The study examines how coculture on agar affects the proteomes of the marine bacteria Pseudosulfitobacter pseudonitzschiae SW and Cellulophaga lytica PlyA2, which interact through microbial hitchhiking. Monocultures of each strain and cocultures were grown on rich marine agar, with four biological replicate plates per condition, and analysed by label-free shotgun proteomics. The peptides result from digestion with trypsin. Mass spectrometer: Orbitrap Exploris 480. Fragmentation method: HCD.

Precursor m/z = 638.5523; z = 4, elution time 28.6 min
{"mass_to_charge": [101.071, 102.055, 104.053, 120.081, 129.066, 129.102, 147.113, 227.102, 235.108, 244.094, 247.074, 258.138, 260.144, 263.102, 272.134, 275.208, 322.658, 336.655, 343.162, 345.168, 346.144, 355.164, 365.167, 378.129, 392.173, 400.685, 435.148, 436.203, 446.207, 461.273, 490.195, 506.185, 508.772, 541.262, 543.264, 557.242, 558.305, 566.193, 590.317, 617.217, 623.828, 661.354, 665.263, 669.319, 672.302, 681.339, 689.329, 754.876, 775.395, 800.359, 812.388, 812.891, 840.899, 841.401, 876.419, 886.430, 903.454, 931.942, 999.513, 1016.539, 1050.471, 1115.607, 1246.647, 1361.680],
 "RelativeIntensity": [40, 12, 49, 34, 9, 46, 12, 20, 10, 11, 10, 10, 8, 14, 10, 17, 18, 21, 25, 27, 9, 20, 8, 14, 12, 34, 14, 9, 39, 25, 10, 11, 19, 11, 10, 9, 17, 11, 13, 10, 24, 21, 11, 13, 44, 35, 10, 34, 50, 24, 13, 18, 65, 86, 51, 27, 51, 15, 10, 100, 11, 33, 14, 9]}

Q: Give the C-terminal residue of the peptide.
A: K, lysine.

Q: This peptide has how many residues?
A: Residues: 23.

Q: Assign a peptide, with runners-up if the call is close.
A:
1. MKDAPEQAGDFDMVLQNAEGEKK: firm

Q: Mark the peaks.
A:
1016.539 → y9+
841.401 → y15++ M+1
840.899 → y15++
903.454 → y8+
876.419 → y16++
775.395 → y7+
104.053 → immonium M
129.102 → y1-H2O+
672.302 → b6+
101.071 → immonium Q
446.207 → b4+
681.339 → y12++
120.081 → immonium F
400.685 → b7++
754.876 → y13++
1115.607 → y10+
886.430 → y8-NH3+
461.273 → y4+
623.828 → y11++
800.359 → b7+
661.354 → y6+
336.655 → b6++
227.102 → internal PE
355.164 → internal PEQ
508.772 → y9++
812.891 → y14++ M+1
275.208 → y2+
558.305 → y10++
931.942 → y17-NH3++
378.129 → internal DFD
435.148 → internal GDFD
263.102 → internal DF
1246.647 → y11+
812.388 → y14++
590.317 → y5+
392.173 → b7-NH3++
102.055 → immonium E
147.113 → y1+
244.094 → internal AGD
272.134 → b5++
235.108 → internal DF-CO
247.074 → internal DM
999.513 → y9-NH3+
543.264 → b5+
1361.680 → y12+
129.066 → internal AG
436.203 → b8++
346.144 → internal DMV
260.144 → b2+